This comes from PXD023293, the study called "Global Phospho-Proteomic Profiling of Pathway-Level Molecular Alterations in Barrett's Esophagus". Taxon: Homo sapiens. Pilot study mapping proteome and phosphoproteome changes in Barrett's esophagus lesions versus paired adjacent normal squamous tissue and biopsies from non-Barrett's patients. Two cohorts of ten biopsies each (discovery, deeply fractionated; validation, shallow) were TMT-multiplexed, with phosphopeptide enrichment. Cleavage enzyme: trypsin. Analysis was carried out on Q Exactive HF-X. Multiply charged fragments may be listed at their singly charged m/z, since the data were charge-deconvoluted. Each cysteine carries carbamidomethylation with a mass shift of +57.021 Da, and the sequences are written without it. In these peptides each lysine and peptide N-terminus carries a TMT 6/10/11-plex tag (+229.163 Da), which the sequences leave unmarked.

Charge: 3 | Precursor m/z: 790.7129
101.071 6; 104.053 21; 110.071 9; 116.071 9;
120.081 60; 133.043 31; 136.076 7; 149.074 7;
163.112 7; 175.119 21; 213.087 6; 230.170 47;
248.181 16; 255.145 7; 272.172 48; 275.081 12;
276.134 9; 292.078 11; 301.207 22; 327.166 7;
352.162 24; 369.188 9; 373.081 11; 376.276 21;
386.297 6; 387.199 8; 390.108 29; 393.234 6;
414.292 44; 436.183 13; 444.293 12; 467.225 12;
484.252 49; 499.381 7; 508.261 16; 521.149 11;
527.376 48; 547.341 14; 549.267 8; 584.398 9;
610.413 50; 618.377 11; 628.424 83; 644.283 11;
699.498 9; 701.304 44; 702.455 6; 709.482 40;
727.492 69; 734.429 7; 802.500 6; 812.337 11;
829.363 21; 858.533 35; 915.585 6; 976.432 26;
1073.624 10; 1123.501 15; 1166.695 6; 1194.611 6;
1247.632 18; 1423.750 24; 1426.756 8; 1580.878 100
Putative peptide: ALITVMCNDFFQGCPDRP 0.99
Molecular formula: C100[13C]4H161N26[15N]O30S3
Calculated monoisotopic mass: 2369.1169 Da
Precursor error: -0.0 ppm
Share of listed intensity explained: 71%
Backbone bonds with an ion: 15 of 17
Organism: Homo sapiens
Peptide ends: one end was not made by the enzyme
Order taken from the database: C7-D9
Fragment assignments: 101.071 -> Imm-Q | 104.053 -> Imm-M | 116.071 -> y1 | 120.081 -> Imm-F | 133.043 -> Imm-C(cam) | 213.087 -> PD internal | 230.170 -> whole tag | 255.145 -> y2-17 | 272.172 -> y2 | 275.081 -> CN internal | 276.134 -> FQ internal | 292.078 -> MC internal | 301.207 -> b1 | 369.188 -> y3-18 | 386.297 -> a2 | 387.199 -> y3 | 390.108 -> CND internal | 414.292 -> b2 | 467.225 -> y4-17 | 484.252 -> y4 | 499.381 -> a3 | 521.149 -> MCND internal | 527.376 -> b3 | 610.413 -> b4-18 | 628.424 -> b4 | 644.283 -> y5 | 699.498 -> a5 | 701.304 -> y6 | 709.482 -> b5-18 | 727.492 -> b5 | 812.337 -> y7-17 | 829.363 -> y7 | 858.533 -> b6 | 976.432 -> y8 | 1123.501 -> y9 | 1247.632 -> b9